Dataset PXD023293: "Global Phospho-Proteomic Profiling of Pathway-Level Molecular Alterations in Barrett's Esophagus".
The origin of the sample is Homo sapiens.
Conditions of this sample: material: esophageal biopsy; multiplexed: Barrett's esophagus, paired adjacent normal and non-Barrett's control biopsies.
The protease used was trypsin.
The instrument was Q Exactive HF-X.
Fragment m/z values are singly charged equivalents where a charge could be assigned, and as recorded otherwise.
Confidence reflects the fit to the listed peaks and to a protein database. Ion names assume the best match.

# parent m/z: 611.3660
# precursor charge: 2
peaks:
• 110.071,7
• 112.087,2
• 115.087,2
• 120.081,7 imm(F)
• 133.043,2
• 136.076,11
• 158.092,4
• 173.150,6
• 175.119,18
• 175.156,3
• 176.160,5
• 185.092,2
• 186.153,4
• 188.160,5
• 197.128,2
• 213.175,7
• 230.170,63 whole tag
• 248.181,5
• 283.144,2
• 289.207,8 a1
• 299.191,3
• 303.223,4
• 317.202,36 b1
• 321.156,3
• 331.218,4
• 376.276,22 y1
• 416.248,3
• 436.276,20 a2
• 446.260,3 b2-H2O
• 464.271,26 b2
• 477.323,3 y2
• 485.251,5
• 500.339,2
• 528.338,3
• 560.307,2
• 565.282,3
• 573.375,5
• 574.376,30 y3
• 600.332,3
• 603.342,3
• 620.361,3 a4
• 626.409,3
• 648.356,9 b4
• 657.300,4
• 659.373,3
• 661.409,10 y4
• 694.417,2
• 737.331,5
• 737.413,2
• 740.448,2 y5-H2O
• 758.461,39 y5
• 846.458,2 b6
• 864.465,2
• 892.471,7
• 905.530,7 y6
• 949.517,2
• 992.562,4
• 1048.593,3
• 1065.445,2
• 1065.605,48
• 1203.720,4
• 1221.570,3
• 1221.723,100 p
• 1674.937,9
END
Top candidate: (+229.16)-SFPSPTK(+229.16)
How sure: 99%
Chemical formula: C51[13C]8H94N10[15N]2O15 | Monoisotopic mass: 1220.7171 Da | Precursor error: +0.3 ppm | Matched intensity: 63% | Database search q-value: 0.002 | Protein match: Serine/threonine-protein kinase MRCK gamma (CDC42BPG, Q6DT37) | Position in protein: 885-891 | Measured neutral mass: 1220.717 Da | Residues the ladder does not order: none